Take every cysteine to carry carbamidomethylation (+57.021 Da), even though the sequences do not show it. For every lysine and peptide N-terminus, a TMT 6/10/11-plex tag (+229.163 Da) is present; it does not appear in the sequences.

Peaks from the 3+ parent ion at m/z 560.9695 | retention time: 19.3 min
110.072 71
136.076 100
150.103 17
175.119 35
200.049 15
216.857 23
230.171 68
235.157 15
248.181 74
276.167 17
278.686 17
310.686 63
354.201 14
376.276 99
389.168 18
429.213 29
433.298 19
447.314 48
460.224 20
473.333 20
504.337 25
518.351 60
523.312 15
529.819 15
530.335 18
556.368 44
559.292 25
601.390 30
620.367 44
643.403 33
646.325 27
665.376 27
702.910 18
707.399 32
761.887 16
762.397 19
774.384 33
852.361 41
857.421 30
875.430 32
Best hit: EEASQTVSPM[+15.9949]K
Match confidence: almost certain
Competing matches: -
Modified residues: oxidation on M10 | Chemical formula: C65[13C]8H123N15[15N]2O25S | Calculated monoisotopic mass: 1679.8806 Da | Precursor mass error: +3.6 ppm | Matched intensity: 42% | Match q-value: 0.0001
Peak labels: [(376.276, "y1"), (230.171, "tag ion"), (310.686, "y3 2+"), (556.368, "y3-CH4SO"), (620.367, "y3"), (774.384, "b5"), (643.403, "y4-CH4SO"), (707.399, "y4"), (875.430, "b6"), (857.421, "b6-H2O"), (646.325, "b4"), (559.292, "b3"), (278.686, "y3-CH4SO 2+"), (523.312, "y2"), (354.201, "y4 2+")]

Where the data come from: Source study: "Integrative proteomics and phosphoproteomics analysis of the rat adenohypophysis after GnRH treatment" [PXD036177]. Sample source (organism): Rattus norvegicus. Experimental condition: material: adenohypophysis; multiplexed conditions: negative control and GnRH (gonadorelin) treated. Peptides were produced with trypsin as the protease. Acquisition: HCD on Q Exactive HF.